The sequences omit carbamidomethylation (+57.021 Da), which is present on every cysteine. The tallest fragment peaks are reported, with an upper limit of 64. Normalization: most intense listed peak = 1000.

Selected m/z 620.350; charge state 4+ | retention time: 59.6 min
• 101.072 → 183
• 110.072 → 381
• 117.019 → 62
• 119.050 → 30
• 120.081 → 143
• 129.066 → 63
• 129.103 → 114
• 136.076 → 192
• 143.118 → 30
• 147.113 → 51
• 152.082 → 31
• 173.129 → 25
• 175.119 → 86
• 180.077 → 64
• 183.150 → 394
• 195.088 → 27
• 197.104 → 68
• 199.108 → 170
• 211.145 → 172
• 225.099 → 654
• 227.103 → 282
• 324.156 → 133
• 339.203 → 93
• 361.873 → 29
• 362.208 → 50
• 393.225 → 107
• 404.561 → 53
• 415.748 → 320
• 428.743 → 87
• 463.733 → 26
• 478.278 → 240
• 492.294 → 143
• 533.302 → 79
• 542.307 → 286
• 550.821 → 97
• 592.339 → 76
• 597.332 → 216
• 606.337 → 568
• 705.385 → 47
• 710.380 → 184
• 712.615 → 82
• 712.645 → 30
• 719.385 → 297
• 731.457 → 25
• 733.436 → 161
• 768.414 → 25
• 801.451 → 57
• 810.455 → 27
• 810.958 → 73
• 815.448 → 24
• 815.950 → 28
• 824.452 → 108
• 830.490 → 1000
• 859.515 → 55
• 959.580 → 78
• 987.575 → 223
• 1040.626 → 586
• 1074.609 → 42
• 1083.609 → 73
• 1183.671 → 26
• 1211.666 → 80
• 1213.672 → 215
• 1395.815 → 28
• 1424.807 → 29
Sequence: HSPAPRPLVQQPEPLPIQVAFR as its M+1 isotope - 0.90
Modifications: none; Chemical formula: C114H181N33O29; Calculated mass: 2476.3703 Da; Backbone bonds with an ion: 11 of 21; Residues the ladder does not order: H1-S2, P3-L8, P12-E13, P14-L15, I17-Q18, A20-F21
Ions assigned: Imm-Q at 101.07, Imm-H at 110.07, Imm-F at 120.08, y1 at 175.12, internal PL-CO at 183.15, a2 at 197.10, internal PE-CO at 199.11, internal PL at 211.15, b2 at 225.10, internal PE at 227.10, internal PEP at 324.16, internal PIQ at 339.20, b10+++ at 361.87, b10+++ iso1 at 362.21, y3 at 393.23, b11+++ at 404.56, y7++ at 415.75, b8++ at 428.74, b9++ at 478.28, y4 at 492.29, b10-H2O++ at 533.30, b10++ at 542.31, b11-H2O++ at 597.33, b11++ at 606.34, b13-H2O++ at 710.38, b13++ at 719.39, y6 at 733.44, b15-H2O++ at 815.45, b15-H2O++ iso1 at 815.95, b15++ at 824.45, y7 at 830.49, y9 at 1040.63, b10 at 1083.61, a11 at 1183.67, b11 at 1211.67

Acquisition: The analysed material came from Homo sapiens. Experimental condition: strain: HEK293; material: cells; fraction: 10. Digestion: trypsin. The data were collected using HCD fragmentation.